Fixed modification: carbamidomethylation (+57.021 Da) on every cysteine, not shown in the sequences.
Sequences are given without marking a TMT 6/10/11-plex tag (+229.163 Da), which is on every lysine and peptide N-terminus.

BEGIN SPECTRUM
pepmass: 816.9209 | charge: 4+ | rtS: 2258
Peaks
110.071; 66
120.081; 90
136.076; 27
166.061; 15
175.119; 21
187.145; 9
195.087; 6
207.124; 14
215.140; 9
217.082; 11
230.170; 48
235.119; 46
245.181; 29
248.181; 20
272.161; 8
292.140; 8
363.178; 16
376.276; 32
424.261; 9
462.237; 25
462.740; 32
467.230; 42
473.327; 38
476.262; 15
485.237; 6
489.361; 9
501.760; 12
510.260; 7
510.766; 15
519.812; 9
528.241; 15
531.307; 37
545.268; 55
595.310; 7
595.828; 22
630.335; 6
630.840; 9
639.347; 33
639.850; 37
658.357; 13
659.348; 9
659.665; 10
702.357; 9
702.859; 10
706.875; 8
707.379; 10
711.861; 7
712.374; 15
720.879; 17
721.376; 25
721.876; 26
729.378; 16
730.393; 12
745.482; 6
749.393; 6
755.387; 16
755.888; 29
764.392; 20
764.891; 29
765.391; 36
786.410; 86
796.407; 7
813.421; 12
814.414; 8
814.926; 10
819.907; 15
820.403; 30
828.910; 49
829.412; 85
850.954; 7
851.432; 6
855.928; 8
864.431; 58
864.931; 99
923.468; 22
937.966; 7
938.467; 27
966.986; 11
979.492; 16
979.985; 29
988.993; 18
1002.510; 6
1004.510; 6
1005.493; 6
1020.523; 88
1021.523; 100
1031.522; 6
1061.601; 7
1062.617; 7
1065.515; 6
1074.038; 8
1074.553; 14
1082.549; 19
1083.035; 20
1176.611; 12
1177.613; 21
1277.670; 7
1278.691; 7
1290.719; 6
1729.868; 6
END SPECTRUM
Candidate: KMEVDESYSEAFTLGVPHGAIPGSER
How sure: 0.99
Elemental formula: C138[13C]8H228N34[15N]2O46S | Precursor mass error: +0.2 ppm | Share of listed intensity explained: 72% | From protein: C3 and PZP-like alpha-2-macroglobulin domain-containing protein 8 (CPAMD8, Q8IZJ3) | Precursor neutral mass: 3263.654 Da | Residues the ladder does not order: K1-E3, V4-D5, T13-L14, G15-V16, G19-A20, P22-E25
Peak labels: 110.071: imm(H); 120.081: imm(F); 136.076: imm(Y); 175.119: y1; 187.145: internal-TL-CO; 195.087: internal-HG; 207.124: internal-PH-CO; 215.140: internal-TL; 217.082: internal-ES; 230.170: whole tag; 235.119: internal-PH; 272.161: internal-TLG; 292.140: internal-PHG; 363.178: internal-PHGA; 424.261: b3^2+; 462.237: y9^2+; 476.262: internal-PHGAI; 501.760: y10-H2O^2+; 510.766: y10^2+; 528.241: y5-NH3; 531.307: b5^2+; 545.268: y5; 595.828: b6^2+; 630.335: b7-H2O^2+; 639.347: b7^2+; 639.850: b7^2+ isotope; 658.357: y6; 720.879: b8^2+; 721.376: b8^2+ isotope; 721.876: b8^2+ 2nd isotope; 755.387: b9-H2O^2+; 755.888: b9-H2O^2+ isotope; 764.392: b9^2+; 764.891: b9^2+ isotope; 765.391: b9^2+ 2nd isotope; 786.410: y8; 796.407: y16-NH3^2+; 819.907: b10-H2O^2+; 820.403: b10-NH3^2+; 828.910: b10^2+; 829.412: b10^2+ isotope; 864.431: b11^2+; 864.931: b11^2+ isotope; 923.468: y9; 937.966: b12^2+; 979.492: b13-H2O^2+; 979.985: b13-NH3^2+; 1002.510: y10-H2O; 1020.523: y10; 1021.523: y10 isotope; 1061.601: b5; 1176.611: y12; 1277.670: b7

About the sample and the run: Sample species: Homo sapiens. Recorded for this sample: material: vitreous humor. Protein digestion was performed with trypsin. The instrument was Orbitrap Exploris 480, and the fragmentation method was HCD.